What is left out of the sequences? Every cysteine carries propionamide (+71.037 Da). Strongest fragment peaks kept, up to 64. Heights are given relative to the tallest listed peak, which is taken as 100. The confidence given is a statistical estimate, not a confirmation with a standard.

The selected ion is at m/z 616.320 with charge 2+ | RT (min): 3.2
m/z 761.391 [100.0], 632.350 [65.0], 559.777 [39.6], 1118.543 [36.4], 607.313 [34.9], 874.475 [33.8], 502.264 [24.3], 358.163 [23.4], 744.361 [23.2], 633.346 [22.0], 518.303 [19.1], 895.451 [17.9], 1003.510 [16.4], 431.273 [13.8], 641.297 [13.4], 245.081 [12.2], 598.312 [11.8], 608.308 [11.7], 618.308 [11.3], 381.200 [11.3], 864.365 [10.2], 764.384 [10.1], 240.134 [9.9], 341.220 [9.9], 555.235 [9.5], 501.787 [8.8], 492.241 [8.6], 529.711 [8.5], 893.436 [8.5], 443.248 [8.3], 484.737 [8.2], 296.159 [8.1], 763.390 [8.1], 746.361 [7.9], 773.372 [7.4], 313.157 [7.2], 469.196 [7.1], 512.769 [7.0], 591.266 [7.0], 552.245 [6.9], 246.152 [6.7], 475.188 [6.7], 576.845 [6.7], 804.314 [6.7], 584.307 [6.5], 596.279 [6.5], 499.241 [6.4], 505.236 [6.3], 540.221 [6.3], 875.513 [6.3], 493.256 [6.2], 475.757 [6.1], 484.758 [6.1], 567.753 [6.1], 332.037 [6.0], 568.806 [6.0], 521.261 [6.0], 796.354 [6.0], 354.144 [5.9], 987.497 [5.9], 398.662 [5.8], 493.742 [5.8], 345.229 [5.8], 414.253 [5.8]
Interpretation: IDELENSQKR
Conf.: 99%
Next best: none close
Explained intensity: 52%
Cleavages seen: 7 of 9
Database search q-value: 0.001
Taxon: Homo sapiens
Observed mass: 1230.625 Da
Cleavage: one end was not made by the enzyme
Stretches of unproven order: Q8-R10
Peak identities:
| m/z | ion |
|---|---|
| 358.163 | b3 |
| 381.200 | y6^2 |
| 431.273 | y3 |
| 493.256 | y8-H2O^2 |
| 502.264 | y8^2 |
| 518.303 | y4 |
| 559.777 | y9^2 |
| 607.313 | precursor-H2O^2 |
| 632.350 | y5 |
| 744.361 | y6-NH3 |
| 761.391 | y6 |
| 874.475 | y7 |
| 1003.510 | y8 |
| 1118.543 | y9 |

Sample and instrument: Taxonomy: Homo sapiens. Sample details: material: cerebral cortex; clinical group: Alzheimer disease; extract: sarkosyl-insoluble fraction. The digestion used trypsin. The spectra were recorded on timsTOF Pro.